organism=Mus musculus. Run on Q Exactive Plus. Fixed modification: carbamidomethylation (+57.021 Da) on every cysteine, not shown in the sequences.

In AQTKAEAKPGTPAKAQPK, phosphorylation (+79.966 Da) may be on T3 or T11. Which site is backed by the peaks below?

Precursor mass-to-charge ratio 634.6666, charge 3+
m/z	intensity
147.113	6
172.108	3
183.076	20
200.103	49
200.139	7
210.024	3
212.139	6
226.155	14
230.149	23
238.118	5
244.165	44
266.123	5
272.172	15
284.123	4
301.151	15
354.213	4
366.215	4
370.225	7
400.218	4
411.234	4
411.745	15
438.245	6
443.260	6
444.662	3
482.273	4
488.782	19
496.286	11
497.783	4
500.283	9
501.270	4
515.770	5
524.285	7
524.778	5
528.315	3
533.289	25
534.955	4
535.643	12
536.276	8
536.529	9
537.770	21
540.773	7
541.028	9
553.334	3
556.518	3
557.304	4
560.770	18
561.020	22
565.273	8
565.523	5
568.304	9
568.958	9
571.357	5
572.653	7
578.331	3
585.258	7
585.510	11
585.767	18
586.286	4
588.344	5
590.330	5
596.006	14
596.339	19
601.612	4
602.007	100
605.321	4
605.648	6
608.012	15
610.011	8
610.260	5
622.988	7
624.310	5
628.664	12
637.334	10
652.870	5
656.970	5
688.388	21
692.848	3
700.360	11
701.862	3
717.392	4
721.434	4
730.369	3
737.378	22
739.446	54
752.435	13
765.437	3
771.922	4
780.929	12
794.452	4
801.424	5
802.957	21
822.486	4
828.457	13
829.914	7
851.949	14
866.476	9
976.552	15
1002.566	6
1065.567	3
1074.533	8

Site: T11. Peptide: AQTKAEAKPGT(ph)PAKAQPK. There is a fit between b3 at 301.151, y10^2+ at 537.770 and y14^2+ at 737.378 and T11, and none between b3 at 301.151, y10^2+ at 537.770 and y14^2+ at 737.378 and T3.

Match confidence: confident
Peaks accounted for: 147.113 y1; 244.165 y2; 443.260 y4; 571.357 y5; 739.446 y7; 370.225 y7^2+; 1074.533 y10; 537.770 y10^2+; 637.334 y12^2+; 701.862 y13^2+; 737.378 y14^2+; 801.424 y15^2+; 851.949 y16^2+; 568.304 y16^3+; 200.103 b2; 301.151 b3; 500.283 b5; 700.360 b7; 828.457 b8; 730.369 b14^2+; 829.914 b16^2+; 226.155 y2-H2O; 354.213 y3-H2O; 822.486 y8-H3PO4; 411.745 y8-H3PO4^2+; 976.552 y10-H3PO4; 488.782 y10-H3PO4^2+; 588.344 y12-H3PO4^2+; 652.870 y13-H3PO4^2+; 692.848 y13-H2O^2+; 688.388 y14-H3PO4^2+; 752.435 y15-H3PO4^2+; 802.957 y16-H3PO4^2+; 183.076 b2-NH3; 284.123 b3-NH3; 411.234 b4-H2O; 482.273 b5-H2O; 1065.567 b11-H3PO4; 533.289 b11-H3PO4^2+; 780.929 b16-H3PO4^2+; 172.108 a2; 602.007 precursor-H3PO4^3+; 628.664 precursor-H2O^3+; 200.139 internal KA; 212.139 internal TK-H2O; 230.149 internal TK; 400.218 internal KAEA; 496.286 internal PAKAQ